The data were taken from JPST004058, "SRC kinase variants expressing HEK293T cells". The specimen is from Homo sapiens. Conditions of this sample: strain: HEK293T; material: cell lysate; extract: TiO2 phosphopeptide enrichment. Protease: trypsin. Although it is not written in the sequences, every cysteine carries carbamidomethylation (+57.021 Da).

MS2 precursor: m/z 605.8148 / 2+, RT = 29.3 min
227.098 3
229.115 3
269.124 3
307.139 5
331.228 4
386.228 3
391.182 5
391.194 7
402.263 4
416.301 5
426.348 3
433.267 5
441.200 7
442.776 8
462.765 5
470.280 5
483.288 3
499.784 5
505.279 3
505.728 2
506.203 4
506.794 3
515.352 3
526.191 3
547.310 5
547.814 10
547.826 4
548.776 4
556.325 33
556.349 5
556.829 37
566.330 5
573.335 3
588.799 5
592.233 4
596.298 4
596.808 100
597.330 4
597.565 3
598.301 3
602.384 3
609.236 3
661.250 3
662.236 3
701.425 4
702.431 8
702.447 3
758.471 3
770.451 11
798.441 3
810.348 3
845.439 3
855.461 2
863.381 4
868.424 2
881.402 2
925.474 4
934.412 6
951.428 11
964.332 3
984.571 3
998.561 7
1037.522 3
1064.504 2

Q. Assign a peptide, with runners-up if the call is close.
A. ERS[+79.9663]GVSLAALK
Confidence in the match: 99%
Alternatives: n/a

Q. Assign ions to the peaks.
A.
| m/z | ion |
|---|---|
| 596.81 | precursor-H2O++ |
| 556.83 | precursor-H3PO4++ |
| 951.43 | b9+ |
| 934.41 | b9-NH3+ |
| 331.23 | y3+ |
| 925.47 | y9+ |
| 402.26 | y4+ |
| 598.30 | b6-H3PO4+ |
| 609.24 | b5+ |
| 515.35 | y5+ |
| 602.38 | y6+ |
| 758.47 | y8+ |
| 269.12 | b2-NH3+ |
| 1064.50 | b10+ |

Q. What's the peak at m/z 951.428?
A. Peak m/z 951.428 -> b9+: the first 9 residues (ERSGVSLAA), charge 1+.

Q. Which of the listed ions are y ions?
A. y3, y4, y5, y6, y8 and y9.

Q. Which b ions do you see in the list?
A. b5, b9 and b10.